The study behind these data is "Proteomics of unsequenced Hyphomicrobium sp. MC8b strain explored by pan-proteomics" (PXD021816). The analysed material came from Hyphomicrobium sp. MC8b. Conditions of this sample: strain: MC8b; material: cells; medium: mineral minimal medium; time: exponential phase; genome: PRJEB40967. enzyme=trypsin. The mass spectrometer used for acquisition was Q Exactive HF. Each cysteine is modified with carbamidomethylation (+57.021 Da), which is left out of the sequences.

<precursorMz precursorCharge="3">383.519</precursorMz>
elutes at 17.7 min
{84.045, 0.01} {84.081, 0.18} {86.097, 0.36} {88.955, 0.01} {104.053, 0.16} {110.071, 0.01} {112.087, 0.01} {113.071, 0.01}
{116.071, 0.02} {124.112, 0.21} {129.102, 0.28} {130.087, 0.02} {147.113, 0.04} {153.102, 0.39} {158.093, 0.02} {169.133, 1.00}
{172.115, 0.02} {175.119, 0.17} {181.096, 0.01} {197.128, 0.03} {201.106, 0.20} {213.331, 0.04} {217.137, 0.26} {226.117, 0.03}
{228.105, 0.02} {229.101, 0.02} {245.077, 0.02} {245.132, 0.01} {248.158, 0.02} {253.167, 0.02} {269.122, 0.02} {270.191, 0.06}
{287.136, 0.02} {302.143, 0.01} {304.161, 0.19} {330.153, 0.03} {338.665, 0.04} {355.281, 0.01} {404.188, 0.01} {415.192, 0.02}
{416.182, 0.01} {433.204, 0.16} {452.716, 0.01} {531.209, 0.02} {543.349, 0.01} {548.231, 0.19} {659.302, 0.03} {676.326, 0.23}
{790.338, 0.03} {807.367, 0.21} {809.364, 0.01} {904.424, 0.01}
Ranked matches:
#1 LMPMKDEER (prob. 0.99)
Modified residues: none | Explained intensity: 54% | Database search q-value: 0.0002 | Protein: Fructose-1,6-bisphosphatase (glpX, N0B2B8) | Residues: 255-263 | Order not shown by the fragments: L1-M2
Ion assignments:
Imm-E-H2O 84.045
Imm-K-NH3 84.081
Imm-L/I 86.097
Imm-M 104.053
Imm-R-NH3 112.087
y1-NH3 158.093
y1 175.119
internal MP-CO 201.106
a2 217.137
internal MP 229.101
internal DE 245.077
b2 245.132
y2-NH3 287.136
y7³⁺ 302.143
y2 304.161
y5-NH3²⁺ 330.153
y5²⁺ 338.665
y6²⁺ 404.188
y3-H2O 415.192
y3-NH3 416.182
y3 433.204
y7²⁺ 452.716
y4-NH3 531.209
y4 548.231
y5-NH3 659.302
y5 676.326
y6-NH3 790.338
y6 807.367
y7 904.424